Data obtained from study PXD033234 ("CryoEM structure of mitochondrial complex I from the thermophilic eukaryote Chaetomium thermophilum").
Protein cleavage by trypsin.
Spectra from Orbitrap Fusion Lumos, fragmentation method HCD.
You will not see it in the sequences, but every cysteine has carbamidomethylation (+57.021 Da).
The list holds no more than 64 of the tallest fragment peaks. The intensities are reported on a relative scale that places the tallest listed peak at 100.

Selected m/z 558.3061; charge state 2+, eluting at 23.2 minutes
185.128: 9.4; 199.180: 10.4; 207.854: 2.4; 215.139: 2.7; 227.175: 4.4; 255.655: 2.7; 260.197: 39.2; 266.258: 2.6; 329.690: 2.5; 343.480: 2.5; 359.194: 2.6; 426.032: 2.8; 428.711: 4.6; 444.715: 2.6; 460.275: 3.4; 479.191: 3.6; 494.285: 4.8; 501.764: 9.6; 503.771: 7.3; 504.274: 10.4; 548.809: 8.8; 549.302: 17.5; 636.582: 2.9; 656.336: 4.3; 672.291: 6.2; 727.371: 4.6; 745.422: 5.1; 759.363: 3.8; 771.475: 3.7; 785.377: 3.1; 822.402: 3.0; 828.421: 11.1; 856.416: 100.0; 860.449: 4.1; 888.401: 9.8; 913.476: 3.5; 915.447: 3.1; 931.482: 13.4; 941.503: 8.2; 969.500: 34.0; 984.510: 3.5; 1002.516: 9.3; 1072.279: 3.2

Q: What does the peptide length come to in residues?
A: Residue count: 10.

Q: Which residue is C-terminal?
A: Lysine (K).

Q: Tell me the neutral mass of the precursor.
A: Applying (m/z − 1.00728) × 2 yields 1114.598 Da.

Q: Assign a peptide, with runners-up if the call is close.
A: LAADREAEIK
Conf.: confident

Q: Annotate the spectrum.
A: 185.128: b2, 260.197: y2, 428.711: b8^2+, 460.275: y4, 501.764: y9^2+, 549.302: prec-H2O^2+, 656.336: b6, 727.371: b7, 745.422: y6, 828.421: a8, 856.416: b8, 860.449: y7, 913.476: y8-H2O, 931.482: y8, 941.503: a9, 969.500: b9, 984.510: y9-H2O, 1002.516: y9

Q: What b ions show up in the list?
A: b2, b6, b7, b8 and b9.